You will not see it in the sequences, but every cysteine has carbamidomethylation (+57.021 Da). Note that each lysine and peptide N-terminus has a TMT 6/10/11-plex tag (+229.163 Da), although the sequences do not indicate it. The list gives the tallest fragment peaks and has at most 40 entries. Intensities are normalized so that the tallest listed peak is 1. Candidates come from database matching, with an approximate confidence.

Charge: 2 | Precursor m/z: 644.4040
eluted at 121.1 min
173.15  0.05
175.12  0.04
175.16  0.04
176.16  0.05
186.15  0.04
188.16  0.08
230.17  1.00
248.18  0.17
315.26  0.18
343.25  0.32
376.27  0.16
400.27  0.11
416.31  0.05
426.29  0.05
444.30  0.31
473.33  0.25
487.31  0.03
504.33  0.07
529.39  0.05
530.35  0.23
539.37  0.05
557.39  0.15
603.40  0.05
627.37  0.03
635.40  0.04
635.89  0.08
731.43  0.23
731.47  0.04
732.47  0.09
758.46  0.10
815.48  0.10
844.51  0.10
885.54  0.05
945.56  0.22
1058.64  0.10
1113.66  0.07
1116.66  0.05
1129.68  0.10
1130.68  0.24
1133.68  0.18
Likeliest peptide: LTISNGPK
ID confidence: 0.99
Molecular formula: C52[13C]8H104N12[15N]2O16 | Calculated mass: 1286.7964 Da | Bond coverage: 6 of 7 | Protein match: Ubiquitin carboxyl-terminal hydrolase 10 (USP10, Q14694) | Residues: 553-560 | Organism: Homo sapiens | Precursor neutral mass: 1286.793 Da
Assigned peaks:
| m/z | ion |
|---|---|
| 230.17 | cleaved tag |
| 343.25 | b1 |
| 444.30 | b2 |
| 473.33 | y2 |
| 530.35 | y3 |
| 731.43 | y5 |
| 945.56 | y7 |
| 315.26 | a1 |
| 376.27 | y1 |
| 557.39 | b3 |
| 815.48 | b6 |
| 844.51 | y6 |
| 758.46 | b5 |
| 635.89 | parent-NH3++ |
| 539.37 | b3-H2O |
| 416.31 | a2 |
| 529.39 | a3 |
| 426.29 | b2-H2O |
| 635.40 | parent-H2O++ |
| 627.37 | y4-NH3 |

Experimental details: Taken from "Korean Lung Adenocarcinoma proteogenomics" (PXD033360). Derived from Homo sapiens. Experimental condition: material: lung tissue; clinical group: never-smoker lung adenocarcinoma without EGFR or ALK alteration; extract: tryptic peptides, high-pH reversed-phase fraction, global proteome; fraction: 21. Peptides were produced with trypsin as the protease. How were the spectra acquired? On Q Exactive, using HCD.